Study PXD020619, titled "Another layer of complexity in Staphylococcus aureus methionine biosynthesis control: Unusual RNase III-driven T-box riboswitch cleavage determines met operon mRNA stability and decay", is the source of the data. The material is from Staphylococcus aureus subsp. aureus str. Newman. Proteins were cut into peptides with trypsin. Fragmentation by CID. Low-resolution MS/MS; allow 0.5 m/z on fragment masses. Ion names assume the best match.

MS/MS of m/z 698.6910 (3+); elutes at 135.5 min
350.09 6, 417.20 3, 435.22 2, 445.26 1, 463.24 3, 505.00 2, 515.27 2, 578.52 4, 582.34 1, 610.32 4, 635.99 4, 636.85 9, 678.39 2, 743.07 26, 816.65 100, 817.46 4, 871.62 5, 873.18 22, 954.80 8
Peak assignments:
mz,ion
871.62,y7
578.52,y9(2+) +FH
635.99,y10(2+) +D
743.07,y12(2+) +VD
816.65,y13(2+) +F
873.18,y14(2+) +I
954.80,y15(2+) +Y
636.85,y15(3+)
350.09,b3 +ADY
463.24,b4 +I
610.32,b5 +F
Best match: ADYIFVDDFHPLIYTVR(+10)
Estimated confidence: near certain, 99%
Mods: a heavy SILAC label on R17
Molecular formula: C94[13C]6H142N18[15N]4O27
Calculated mass: 2093.0497 Da
Share of listed intensity explained: 92%
Neutral mass: 2093.051 Da
Order not fixed by the main ion series: A1-D2, V6-D7, F9-H10, P11-R17